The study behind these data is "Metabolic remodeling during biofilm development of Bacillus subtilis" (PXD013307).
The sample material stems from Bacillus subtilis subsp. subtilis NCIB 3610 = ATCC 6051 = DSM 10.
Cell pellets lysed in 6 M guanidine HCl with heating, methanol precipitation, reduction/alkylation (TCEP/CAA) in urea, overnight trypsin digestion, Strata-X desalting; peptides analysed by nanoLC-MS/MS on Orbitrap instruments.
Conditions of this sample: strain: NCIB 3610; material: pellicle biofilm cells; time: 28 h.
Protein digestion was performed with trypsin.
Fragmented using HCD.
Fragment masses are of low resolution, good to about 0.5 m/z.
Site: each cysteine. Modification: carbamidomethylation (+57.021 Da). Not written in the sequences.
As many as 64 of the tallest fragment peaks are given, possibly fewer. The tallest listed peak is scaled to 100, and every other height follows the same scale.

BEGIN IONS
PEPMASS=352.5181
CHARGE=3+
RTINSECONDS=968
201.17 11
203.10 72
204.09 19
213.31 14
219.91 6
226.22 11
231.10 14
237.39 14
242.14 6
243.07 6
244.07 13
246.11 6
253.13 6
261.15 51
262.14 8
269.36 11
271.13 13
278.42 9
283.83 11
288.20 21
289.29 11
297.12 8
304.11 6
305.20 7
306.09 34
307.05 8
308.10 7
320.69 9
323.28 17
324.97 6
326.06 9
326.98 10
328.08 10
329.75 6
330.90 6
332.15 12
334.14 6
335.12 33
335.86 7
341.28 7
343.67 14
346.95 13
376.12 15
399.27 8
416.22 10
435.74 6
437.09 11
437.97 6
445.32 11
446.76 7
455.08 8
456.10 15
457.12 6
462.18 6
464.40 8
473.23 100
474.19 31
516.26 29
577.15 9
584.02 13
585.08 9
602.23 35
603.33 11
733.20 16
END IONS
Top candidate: KGHMEGQIR
Match probability: 0.99
PTMs: none; Chemical formula: C43H74N16O13S; Calculated mass: 1054.5342 Da; Intensity explained: 33%; Backbone bonds with an ion: 6 of 8; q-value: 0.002; From protein: Actin-like segregation protein (alfA, S5DTP8); Measured neutral mass: 1054.532 Da; Order not fixed by the main ion series: H3-M4, I8-R9
Annotation: y4 at 473.23 | y5 at 602.23 | b3-NH3 at 306.09 | y4 iso1 at 474.19 | y2 at 288.20 | y4++ at 237.39 | y2-NH3 at 271.13 | y5 iso1 at 603.33 | y3 at 416.22 | b6++ at 320.69 | y8++ at 464.40 | y3-NH3 at 399.27 | b3-H2O at 305.20 | y7++ at 435.74